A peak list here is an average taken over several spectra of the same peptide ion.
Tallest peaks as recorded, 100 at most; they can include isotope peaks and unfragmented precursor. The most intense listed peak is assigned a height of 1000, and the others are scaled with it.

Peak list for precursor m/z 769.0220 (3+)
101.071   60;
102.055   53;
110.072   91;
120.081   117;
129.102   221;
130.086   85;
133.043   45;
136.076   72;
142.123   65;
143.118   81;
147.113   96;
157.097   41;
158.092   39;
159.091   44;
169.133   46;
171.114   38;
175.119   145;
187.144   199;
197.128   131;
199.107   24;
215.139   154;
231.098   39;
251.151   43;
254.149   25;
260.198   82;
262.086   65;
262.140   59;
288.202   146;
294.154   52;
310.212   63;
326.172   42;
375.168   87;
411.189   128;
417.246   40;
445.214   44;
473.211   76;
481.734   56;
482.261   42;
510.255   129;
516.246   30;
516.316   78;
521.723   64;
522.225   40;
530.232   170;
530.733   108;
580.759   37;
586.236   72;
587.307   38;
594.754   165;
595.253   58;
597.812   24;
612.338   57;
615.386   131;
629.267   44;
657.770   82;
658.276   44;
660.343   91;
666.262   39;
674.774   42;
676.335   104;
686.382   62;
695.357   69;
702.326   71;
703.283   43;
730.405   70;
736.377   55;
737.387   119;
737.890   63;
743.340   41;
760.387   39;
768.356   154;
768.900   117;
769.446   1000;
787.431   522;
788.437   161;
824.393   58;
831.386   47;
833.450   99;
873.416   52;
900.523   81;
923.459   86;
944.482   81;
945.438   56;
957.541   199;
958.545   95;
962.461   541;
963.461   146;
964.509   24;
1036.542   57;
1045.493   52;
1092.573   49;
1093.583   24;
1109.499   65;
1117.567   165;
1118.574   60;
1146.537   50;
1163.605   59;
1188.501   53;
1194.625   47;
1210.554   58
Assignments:
175.119	y1
288.202	y2
417.246	y3
516.316	y4
615.386	y5
730.405	y6
787.431	y7
900.523	y8
957.541	y9
1117.567	y10
587.307	b4
294.154	b4++
702.326	b5
831.386	b6
945.438	b7
473.211	b7++
530.232	b8++
1188.501	b9
594.754	b9++
674.774	b10++
703.283	b11++
158.092	y1-NH3
521.723	b8-NH3++
586.236	b9-NH3++
666.262	b10-NH3++
102.055	immonium E
110.072	immonium H
133.043	immonium C(cam)
522.225	b8-NH3++ 13C
530.733	b8++ 13C
595.253	b9++ 13C
788.437	y7 13C
958.545	y9 13C
1118.574	y10 13C
Match: [Succinyl]-LHVHDENNEC[Carbamidomethyl]GIGDVVEIR (prob. 0.99)
Chemical formula: C95H149N29O36S | Theoretical neutral mass: 2304.0441 Da | Share of listed intensity explained: 35% | Organism: Escherichia coli

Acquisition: The sample was prepared from Escherichia coli. MS2 fragmentation method: HCD.